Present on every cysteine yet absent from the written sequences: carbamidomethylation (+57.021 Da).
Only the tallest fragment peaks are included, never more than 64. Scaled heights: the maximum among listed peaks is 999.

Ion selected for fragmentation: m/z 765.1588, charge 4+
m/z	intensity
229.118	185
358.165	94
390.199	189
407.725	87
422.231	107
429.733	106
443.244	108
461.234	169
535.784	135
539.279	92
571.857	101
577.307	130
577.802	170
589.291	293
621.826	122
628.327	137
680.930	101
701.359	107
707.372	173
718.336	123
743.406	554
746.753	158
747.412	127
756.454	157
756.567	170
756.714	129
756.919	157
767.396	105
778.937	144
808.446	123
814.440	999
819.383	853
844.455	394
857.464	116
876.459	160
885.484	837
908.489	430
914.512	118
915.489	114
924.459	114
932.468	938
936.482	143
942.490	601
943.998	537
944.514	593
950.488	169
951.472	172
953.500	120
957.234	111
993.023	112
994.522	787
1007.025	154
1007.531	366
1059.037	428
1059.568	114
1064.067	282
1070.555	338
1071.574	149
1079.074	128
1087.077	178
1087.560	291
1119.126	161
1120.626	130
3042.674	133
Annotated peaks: 390.20 [y3 +NEK], 461.23 [y4 +A], 589.29 [y5 +Q], 718.34 [y6 +E], 819.38 [y7 +T], 932.47 [y8 +L], 778.94 [y13^2+], 844.46 [y14^2+ +M], 908.49 [y15^2+ +Q], 944.00 [y16^2+ +A], 994.52 [y17^2+ +T], 1087.08 [y19^2+ +GQ], 743.41 [b7], 814.44 [b8 +A], 407.73 [b8^2+], 885.48 [b9 +A], 443.24 [b9^2+], 942.49 [b10 +G], 1070.56 [b11 +Q], 535.78 [b11^2+], 621.83 [b13^2+ +TA], 950.49 [b18^2+], 1007.03 [b19^2+ +I], 577.31 [b12-H2O^2+], 577.80 [b12-NH3^2+], 1007.53 [b19^2+ isotope]
Candidate: LSRGLSEAAGQTAQMLERIILTEQANEK
Assignment confidence: very strong
Modifications: none | Elemental formula: C128H221N39O45S | Precursor mass error: +4.5 ppm | Matched intensity: 62% | Protein: Chromosome-associated kinesin KIF4A (KIF4A, O95239) | Location: 402-429 | Organism: Homo sapiens | Measured neutral mass: 3056.606 Da | Order not shown by the fragments: L1-E7, L16-R18, N26-K28

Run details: Derived from Homo sapiens. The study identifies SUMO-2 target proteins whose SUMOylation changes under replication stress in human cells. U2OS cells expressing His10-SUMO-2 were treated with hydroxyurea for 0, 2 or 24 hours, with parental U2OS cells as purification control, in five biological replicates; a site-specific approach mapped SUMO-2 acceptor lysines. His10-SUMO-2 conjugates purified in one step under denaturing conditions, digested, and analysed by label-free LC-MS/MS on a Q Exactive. Sample details: strain: U2OS; treatment: hydroxyurea; time: 2 h; extract: His10-SUMO-2 conjugate purification (denaturing). enzyme=trypsin. Fragmented using HCD.